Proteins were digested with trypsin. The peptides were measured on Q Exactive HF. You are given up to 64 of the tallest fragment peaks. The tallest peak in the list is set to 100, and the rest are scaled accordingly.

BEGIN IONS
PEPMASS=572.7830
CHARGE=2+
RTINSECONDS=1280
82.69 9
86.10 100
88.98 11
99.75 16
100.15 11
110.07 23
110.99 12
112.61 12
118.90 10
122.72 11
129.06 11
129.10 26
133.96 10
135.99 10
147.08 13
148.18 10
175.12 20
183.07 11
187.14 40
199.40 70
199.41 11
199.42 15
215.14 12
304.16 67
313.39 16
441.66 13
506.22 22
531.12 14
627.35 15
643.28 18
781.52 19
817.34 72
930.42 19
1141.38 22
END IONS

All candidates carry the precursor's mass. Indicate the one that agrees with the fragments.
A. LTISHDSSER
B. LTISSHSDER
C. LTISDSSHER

Answer: B

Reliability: confident
Peak labels:
86.10: imm(L/I)
110.07: imm(H)
175.12: y1
187.14: a2
215.14: b2
304.16: y2
506.22: y4
643.28: y5
817.34: y7
930.42: y8